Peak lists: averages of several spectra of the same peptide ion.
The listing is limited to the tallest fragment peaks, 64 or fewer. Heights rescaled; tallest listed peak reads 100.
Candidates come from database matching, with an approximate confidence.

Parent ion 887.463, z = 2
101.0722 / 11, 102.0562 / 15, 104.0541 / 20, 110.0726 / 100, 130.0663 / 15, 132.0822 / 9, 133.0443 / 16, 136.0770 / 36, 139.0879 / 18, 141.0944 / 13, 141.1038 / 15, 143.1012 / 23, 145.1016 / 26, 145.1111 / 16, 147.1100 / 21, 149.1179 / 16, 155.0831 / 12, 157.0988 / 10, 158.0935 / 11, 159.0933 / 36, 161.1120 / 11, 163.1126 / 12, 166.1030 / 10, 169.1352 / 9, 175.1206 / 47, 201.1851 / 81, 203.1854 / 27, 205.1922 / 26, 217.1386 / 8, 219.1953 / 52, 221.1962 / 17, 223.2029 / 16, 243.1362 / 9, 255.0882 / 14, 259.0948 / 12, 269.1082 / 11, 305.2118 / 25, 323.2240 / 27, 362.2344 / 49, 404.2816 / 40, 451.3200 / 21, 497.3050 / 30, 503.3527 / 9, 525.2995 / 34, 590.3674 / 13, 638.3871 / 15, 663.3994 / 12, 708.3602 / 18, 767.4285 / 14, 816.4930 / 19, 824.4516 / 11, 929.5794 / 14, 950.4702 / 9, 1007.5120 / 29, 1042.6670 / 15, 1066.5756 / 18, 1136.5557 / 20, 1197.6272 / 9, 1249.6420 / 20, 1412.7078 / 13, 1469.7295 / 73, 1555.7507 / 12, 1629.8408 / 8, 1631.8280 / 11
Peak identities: b1 at 362.2344; y1 at 175.1206; imm. Y at 136.0770; b2 at 525.2995; a2 at 497.3050; y9 at 1007.5120; tag ion at 305.2118; y10 at 1136.5557; imm. M at 104.0541; y11 at 1249.6420; y6 at 708.3602; b7 at 1066.5756; b3 at 638.3871; imm. E at 102.0562; b4 at 767.4285; y12 at 1412.7078; y1-17 at 158.0935; b5 at 824.4516; b8 at 1197.6272
Candidate: (itraq8)-GYIEGLEMLASMR
Confidence in the match: high
Monoisotopic mass: 1772.9108 Da; Protein: Glutamate-pyruvate aminotransferase AlaA (alaA, P0A959); Position in protein: 263-275; Taxon: Escherichia coli

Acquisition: The sample originates from Escherichia coli. Fragmentation used: HCD.